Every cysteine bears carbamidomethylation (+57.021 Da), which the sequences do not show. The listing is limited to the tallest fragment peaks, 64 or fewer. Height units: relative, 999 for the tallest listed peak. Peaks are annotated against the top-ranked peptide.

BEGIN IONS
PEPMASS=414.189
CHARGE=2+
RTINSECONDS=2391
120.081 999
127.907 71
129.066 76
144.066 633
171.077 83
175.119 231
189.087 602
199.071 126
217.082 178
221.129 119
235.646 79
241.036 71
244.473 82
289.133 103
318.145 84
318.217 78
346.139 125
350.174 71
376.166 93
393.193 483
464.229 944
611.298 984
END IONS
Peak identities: 175.119 y1 +R, 393.193 y3 +SM, 464.229 y4 +A, 611.298 y5 +F, 217.082 b2 +DT, 289.133 y2-NH3, 376.166 y3-NH3, 199.071 b2-H2O, 346.139 b3-H2O, 189.087 a2, 120.081 imm(F)
Putative peptide: DTFASMR, probability 0.99
Calculated mass: 826.3643 Da
Intensity explained: 77%
Bonds covered: 4 of 6
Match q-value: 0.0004
Organism: Trichoplusia ni
Residues whose order the peaks leave open: D1-T2, S5-M6

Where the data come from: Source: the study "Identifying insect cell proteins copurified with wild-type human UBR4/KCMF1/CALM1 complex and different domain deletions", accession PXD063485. The sample material stems from Trichoplusia ni. Conditions of this sample: strain: High Five cells; material: purified recombinant human UBR4/KCMF1/CALM1 complex with copurified insect proteins; extract: HisTrap affinity and size-exclusion purification. Peptides were generated by digestion with Asp-N. MS2 spectra: HCD, acquired on Orbitrap Exploris 480.